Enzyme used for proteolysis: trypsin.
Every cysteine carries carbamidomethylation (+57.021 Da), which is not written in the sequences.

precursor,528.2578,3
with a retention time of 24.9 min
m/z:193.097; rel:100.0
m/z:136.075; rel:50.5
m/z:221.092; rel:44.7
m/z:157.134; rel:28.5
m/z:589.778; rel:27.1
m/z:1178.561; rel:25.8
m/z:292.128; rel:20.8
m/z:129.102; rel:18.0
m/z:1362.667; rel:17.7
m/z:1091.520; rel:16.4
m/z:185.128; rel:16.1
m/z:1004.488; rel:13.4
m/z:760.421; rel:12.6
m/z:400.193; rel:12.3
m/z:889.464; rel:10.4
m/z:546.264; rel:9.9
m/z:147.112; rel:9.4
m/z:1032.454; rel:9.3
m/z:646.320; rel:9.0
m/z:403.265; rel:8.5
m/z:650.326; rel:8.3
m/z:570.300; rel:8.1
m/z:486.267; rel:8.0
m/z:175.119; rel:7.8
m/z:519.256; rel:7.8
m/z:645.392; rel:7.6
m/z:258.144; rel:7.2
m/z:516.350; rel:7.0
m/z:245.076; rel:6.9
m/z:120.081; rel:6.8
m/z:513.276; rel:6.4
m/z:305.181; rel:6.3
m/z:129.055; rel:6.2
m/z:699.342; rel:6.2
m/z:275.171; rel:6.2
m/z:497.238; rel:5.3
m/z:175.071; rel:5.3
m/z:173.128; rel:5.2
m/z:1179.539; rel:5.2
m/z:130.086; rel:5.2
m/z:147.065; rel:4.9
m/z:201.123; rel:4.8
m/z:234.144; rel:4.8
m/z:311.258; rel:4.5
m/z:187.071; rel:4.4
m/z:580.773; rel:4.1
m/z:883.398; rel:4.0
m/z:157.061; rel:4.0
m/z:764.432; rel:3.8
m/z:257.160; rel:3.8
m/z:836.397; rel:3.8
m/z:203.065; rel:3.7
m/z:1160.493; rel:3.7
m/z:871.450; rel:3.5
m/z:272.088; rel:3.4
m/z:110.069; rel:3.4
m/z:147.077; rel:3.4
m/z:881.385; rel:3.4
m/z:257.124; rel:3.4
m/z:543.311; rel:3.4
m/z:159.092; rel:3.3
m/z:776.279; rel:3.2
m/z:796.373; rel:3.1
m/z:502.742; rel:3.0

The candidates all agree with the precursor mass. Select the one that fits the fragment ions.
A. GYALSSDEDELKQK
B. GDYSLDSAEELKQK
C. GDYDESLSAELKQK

Answer: A

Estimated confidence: 99%
Peak identities:
mz,ion
193.097,a2
136.075,imm(Y)
221.092,b2
157.134,int AL-CO
589.778,y10²⁺
1178.561,y10
292.128,b3
129.102,y1-H2O
1362.667,y12
1091.520,y9
185.128,int AL
1004.488,y8
760.421,y6
889.464,y7
546.264,y9²⁺
147.112,y1
646.320,y11²⁺
403.265,y3
645.392,y5
258.144,y2-NH3
516.350,y4
245.076,int DE
275.171,y2
175.071,int SS
173.128,int LS-CO
130.086,y1-NH3
201.123,int LS
580.773,y10-H2O²⁺
157.061,int SS-H2O
257.160,y2-H2O
203.065,int SD
871.450,y7-H2O
147.077,int SS-CO
Apparently also in the isolation window: RNELGESDEFVASK/3 at m/z 527.59, with y2 234.144, y3 305.181, b3 400.193, b4 513.276, b5 570.300, b6 699.342